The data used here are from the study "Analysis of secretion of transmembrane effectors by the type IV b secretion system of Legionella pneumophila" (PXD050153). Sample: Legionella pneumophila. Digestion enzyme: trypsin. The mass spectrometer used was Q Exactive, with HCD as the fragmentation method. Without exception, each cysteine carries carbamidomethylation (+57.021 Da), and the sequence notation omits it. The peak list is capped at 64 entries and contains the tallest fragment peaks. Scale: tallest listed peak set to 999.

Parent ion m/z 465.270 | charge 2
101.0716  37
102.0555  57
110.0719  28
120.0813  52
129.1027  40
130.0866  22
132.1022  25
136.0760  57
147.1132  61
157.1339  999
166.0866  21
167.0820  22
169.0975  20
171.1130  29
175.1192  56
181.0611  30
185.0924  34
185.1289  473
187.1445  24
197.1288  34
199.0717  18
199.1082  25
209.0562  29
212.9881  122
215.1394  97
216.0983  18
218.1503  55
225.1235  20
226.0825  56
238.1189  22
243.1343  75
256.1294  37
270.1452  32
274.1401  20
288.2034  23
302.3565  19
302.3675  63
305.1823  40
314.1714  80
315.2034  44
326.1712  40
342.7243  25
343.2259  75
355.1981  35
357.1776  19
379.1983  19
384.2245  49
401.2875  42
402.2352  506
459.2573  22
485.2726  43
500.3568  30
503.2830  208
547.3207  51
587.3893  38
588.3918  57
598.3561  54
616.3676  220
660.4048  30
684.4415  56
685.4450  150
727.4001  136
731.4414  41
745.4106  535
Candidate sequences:
#1 ALELTPSAK - 99%
Modifications: none
Chemical formula: C41H72N10O14
Intensity explained: 73%
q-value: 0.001
Precursor neutral mass: 928.525 Da
Assignments: {"imm E": 102.0555, "y1-18": 129.1027, "y1-17": 130.0866, "y1": 147.1132, "a2": 157.1339, "internal PS-18": 167.0820, "internal TP-28": 171.1130, "internal PS": 185.0924, "b2": 185.1289, "internal LT-28": 187.1445, "internal LT-18": 197.1288, "internal TP": 199.1082, "internal LT": 215.1394, "y2": 218.1503, "internal LE-18": 225.1235, "internal PSA-18": 238.1189, "internal LE": 243.1343, "internal PSA": 256.1294, "y3": 305.1823, "b3": 314.1714, "internal TPSA": 357.1776, "y4-18": 384.2245, "y4": 402.2352, "y5-18": 485.2726, "y5": 503.2830, "y6-18": 598.3561, "y6": 616.3676, "y7-18": 727.4001, "y7": 745.4106}